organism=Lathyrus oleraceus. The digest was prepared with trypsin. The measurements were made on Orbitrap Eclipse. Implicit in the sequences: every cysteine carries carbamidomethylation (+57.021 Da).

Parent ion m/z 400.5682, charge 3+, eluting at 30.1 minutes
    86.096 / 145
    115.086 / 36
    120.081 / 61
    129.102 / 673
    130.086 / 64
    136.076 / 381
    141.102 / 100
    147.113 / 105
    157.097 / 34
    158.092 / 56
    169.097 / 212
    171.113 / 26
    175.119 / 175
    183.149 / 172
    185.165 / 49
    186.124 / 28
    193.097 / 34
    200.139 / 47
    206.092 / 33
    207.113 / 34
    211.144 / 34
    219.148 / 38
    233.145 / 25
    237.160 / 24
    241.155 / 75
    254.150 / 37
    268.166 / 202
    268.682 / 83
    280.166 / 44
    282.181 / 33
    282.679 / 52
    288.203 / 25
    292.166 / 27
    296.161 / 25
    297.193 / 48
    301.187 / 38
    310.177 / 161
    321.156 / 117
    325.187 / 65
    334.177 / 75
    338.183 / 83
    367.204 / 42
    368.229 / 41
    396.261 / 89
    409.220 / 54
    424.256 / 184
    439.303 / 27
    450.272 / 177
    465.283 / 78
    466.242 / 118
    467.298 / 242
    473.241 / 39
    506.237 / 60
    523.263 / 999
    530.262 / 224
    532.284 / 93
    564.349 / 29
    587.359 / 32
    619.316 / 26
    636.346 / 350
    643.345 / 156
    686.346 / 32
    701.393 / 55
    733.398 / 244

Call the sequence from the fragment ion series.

The precursor is at m/z 400.5682, its charge is 3+, and its neutral mass is 1198.683 Da.

Here is the y series, read from the C-terminus and starting from water plus a proton (19.018):
y1 175.119: +156.101 = R
y2 338.183: +163.064 = Y
y3 409.220: +71.037 = A
y4 466.242: +57.022 = G
y5 523.263: +57.021 = G
y6 636.346: +113.083 = L/I
y7 733.398: +97.052 = P
Delta (MH+ - last y): 466.29 = an open gap

b ladder, starting at 1.007 for a proton, read from the N-terminus:
b2 200.139: +199.132 = maybe A + K; order not shown
b3 297.193: +97.054 = P
b4 368.229: +71.036 = A
b5 467.298: +99.069 = V
b6 564.349: +97.051 = P

From these steps alone: [199.132 Da]PAVPLGGAYR. Read L as L or I.

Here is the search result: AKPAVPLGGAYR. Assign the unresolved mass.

AK weighs 199.132, for the gap of 199.132.
Whole peptide: calculated 1198.682 Da, measured 1198.683.

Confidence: 0.98
Annotated peaks: 175.12 = y1; 338.18 = y2; 409.22 = y3; 466.24 = y4; 523.26 = y5; 636.35 = y6; 733.40 = y7; 367.20 = y7^2; 200.14 = b2; 297.19 = b3; 368.23 = b4; 467.30 = b5; 564.35 = b6; 282.68 = b6^2; 158.09 = y1-17; 321.16 = y2-17; 506.24 = y5-17; 619.32 = y6-17; 280.17 = b3-17; 450.27 = b5-17; 439.30 = a5; 141.10 = int. PA-28; 169.10 = int. PA; 171.11 = int. AV; 183.15 = int. PL-28; 211.14 = int. PL; 268.17 = int. PAV; 325.19 = int. PLGG; 396.26 = int. KPAV; 86.10 = imm. L/I; 136.08 = imm. Y